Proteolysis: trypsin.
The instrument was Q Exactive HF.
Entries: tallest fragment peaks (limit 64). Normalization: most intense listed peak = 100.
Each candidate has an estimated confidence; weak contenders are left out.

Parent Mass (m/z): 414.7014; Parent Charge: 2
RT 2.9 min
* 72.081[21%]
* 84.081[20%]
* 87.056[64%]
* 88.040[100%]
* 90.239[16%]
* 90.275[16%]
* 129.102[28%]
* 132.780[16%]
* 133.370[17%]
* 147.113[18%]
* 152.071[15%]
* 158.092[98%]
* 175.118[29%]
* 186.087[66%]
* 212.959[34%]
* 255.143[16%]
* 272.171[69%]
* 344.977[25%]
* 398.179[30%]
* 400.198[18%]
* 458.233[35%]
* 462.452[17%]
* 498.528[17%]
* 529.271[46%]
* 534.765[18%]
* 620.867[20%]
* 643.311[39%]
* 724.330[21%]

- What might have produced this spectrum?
  NANAGEPR
How sure: firm

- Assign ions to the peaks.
  175.118 = y1; 272.171 = y2; 458.233 = y4; 529.271 = y5; 643.311 = y6; 186.087 = b2; 255.143 = y2-NH3; 87.056 = a1; 158.092 = a2

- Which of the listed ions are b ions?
  b2.